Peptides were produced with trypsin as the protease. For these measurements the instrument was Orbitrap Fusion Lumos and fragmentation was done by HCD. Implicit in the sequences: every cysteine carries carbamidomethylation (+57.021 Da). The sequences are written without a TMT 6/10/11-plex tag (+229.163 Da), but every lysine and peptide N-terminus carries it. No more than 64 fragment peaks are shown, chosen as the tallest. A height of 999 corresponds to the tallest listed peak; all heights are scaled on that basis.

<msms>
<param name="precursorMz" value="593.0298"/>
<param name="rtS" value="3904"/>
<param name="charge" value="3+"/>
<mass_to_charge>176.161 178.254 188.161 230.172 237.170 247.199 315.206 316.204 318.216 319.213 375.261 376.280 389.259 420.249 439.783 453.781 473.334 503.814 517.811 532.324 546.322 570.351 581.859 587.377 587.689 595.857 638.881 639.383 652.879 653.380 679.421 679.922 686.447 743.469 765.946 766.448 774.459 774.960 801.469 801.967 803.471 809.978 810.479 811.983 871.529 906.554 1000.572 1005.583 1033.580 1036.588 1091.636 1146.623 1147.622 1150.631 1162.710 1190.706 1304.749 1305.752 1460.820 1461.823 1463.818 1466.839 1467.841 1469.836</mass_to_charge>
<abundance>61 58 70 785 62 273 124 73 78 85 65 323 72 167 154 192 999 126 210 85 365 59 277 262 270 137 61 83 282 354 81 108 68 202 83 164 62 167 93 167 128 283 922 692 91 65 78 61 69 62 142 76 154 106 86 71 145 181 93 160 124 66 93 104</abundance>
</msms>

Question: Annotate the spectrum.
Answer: 230.172 tag ion | 237.170 y2²⁺ | 376.280 y1 | 389.259 b2²⁺ | 420.249 b1 | 453.781 b3²⁺ | 473.334 y2 | 517.811 b4²⁺ | 546.322 b5²⁺ | 570.351 y3-NH3 | 587.377 y3 | 595.857 b6²⁺ | 652.879 b7²⁺ | 653.380 b7²⁺ M+1 | 679.421 y8²⁺ | 679.922 y8²⁺ M+1 | 686.447 y4 | 743.469 y5 | 871.529 y6 | 906.554 b3 | 1000.572 y7 | 1091.636 b5 | 1162.710 a6 | 1190.706 b6 | 1304.749 b7 | 1305.752 b7 M+1

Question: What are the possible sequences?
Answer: W(+3.99)KEQGVNPK, 90%

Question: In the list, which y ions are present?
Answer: y1, y2, y3, y4, y5, y6, y7 and y8.

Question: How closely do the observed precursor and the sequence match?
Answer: Expected m/z 593.0240; deviation +9.7 ppm.

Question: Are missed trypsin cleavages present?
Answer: 1, after K2.